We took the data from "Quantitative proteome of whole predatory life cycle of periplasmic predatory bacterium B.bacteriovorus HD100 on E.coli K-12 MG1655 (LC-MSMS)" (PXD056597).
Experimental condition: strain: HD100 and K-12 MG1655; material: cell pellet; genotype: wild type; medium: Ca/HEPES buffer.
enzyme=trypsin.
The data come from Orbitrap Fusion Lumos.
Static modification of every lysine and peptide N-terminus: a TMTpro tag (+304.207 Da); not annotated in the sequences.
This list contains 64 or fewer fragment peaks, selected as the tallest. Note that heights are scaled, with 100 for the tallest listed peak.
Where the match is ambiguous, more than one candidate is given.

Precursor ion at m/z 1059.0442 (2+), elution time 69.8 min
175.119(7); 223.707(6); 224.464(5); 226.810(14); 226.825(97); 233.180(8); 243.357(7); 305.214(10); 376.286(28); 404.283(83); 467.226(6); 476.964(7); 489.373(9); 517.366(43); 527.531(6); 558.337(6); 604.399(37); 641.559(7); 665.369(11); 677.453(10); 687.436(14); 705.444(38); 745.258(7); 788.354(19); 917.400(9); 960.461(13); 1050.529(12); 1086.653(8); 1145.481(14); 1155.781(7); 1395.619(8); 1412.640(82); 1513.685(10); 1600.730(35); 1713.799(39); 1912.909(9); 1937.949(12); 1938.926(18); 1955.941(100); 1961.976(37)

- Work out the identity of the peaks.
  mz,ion
175.12,y1
305.21,cleaved tag
376.29,a1
404.28,b1
489.37,a2
517.37,b2
604.40,b3
677.45,a4
687.44,b4-H2O
705.44,b4
788.35,y6
917.40,y7
1050.53,p-NH3++
1086.65,b8
1145.48,y9
1395.62,y12-NH3
1412.64,y12
1513.69,y13
1600.73,y14
1713.80,y15

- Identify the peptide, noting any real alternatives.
  VISTPGLNNEFYSSER
Confidence: 0.99

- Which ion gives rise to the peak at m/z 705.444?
  The peak at m/z 705.444 is assigned to b4, which represents the first 4 residues (VIST), charge 1+.

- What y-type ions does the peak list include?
  y1, y6, y7, y9, y12, y13, y14 and y15.

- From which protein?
  Iron-regulated protein A (Bd0575, Q6MQA3), residues 199 to 214.

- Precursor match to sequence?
  We calculate m/z 1059.0453, so the error is -1.1 ppm.